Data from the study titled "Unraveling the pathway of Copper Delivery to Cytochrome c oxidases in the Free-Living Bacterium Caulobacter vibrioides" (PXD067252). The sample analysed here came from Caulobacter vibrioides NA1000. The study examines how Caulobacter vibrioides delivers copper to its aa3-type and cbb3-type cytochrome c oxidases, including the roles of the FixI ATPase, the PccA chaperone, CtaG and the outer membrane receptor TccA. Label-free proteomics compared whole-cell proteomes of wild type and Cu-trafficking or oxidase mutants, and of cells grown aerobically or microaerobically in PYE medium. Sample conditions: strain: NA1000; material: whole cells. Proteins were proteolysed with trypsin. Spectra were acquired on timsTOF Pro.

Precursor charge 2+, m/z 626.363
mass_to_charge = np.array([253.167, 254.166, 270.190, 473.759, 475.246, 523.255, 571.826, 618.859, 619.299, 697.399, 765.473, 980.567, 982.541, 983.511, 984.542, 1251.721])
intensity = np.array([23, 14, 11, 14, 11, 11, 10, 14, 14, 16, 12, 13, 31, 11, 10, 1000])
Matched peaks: 697.399 (y6) | 982.541 (y9 +PST) | 270.190 (b2 +LR) | 765.473 (b7) | 980.567 (b9 +SQ) | 253.167 (b2-NH3) | 1251.721 (precursor)
Best candidate: LRPSTPLSQPR
Probability: 90%
Calculated mass: 1250.7095 Da
Bonds covered: 4 of 10
Source protein: Vacuolar membrane protease (CCNA_03445, A0A0H3CEY6)
Organism: Caulobacter vibrioides
Measured neutral mass: 1250.711 Da
Residues the ladder does not order: L1-R2, P3-T5, P6-L7, S8-Q9, P10-R11